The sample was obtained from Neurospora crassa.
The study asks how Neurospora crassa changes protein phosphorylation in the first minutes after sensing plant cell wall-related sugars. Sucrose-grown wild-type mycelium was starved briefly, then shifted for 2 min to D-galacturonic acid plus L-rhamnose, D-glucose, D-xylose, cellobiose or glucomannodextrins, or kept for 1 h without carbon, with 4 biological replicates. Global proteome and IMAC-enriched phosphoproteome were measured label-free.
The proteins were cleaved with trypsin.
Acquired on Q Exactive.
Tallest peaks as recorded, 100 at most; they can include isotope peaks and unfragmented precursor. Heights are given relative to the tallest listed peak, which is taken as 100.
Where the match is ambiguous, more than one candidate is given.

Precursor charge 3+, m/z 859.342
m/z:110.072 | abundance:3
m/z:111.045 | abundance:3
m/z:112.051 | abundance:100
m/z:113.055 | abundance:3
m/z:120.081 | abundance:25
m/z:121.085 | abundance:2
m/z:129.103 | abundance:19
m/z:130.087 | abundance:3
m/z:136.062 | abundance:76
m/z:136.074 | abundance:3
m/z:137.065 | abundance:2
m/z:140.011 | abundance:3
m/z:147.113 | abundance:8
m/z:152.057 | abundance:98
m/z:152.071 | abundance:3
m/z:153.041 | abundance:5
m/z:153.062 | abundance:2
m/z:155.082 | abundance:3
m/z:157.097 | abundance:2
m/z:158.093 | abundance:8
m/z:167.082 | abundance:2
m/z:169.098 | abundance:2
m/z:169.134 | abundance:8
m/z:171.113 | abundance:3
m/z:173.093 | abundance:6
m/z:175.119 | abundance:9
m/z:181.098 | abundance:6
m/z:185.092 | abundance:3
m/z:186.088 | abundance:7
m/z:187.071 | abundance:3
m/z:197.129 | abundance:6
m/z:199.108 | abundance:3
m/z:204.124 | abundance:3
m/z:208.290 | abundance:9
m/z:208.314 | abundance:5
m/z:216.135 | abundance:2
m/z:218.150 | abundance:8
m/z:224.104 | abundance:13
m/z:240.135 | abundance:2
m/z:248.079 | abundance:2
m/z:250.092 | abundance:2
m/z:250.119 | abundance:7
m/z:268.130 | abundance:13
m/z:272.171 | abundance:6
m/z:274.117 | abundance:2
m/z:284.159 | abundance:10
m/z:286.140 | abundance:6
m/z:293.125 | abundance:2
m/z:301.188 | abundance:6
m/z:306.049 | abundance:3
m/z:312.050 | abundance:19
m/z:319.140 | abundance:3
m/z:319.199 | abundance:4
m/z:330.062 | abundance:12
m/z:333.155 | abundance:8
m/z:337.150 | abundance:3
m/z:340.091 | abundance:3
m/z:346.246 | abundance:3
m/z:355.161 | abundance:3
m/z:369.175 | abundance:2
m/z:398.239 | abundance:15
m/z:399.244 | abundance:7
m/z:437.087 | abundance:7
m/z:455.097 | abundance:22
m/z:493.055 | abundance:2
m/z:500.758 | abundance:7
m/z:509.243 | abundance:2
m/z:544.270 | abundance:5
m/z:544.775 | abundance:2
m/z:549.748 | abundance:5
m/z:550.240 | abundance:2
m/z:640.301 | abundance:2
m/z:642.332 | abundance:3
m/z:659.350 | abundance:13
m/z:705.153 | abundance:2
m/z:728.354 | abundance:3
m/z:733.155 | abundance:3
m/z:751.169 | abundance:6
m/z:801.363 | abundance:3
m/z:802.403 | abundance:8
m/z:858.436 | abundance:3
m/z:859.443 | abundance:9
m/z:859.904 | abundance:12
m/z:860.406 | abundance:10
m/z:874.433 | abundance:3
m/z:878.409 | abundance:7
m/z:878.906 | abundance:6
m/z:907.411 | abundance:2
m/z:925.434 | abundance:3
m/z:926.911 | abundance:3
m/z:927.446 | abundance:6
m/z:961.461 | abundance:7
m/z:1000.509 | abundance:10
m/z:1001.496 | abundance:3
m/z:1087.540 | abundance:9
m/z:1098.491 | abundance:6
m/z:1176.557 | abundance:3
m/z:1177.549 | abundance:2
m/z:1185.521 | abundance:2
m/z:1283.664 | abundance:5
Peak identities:
m/z 175.119: y1 +R
m/z 659.350: y7
m/z 874.433: y10 +GSA
m/z 961.461: y11 +S
m/z 1176.557: y14 +GSA
m/z 801.363: y19²⁺
m/z 878.409: y21²⁺ +PG
m/z 186.088: b2 +NA
m/z 333.155: b3 +F
m/z 642.332: y7-NH3
m/z 158.093: a2
m/z 110.072: immonium H
m/z 120.081: immonium F
m/z 121.085: immonium F isotope
m/z 878.906: y21²⁺ isotope
Likeliest peptide: NAFGS(+79.97)PS(+79.97)PGSGSGHGSASGSAPGSATAR
Probability: 0.90
Elemental formula: C97H152N34O45P2
Monoisotopic mass: 2575.0126 Da
Share of listed intensity explained: 13%
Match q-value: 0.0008
Protein's organism: Neurospora crassa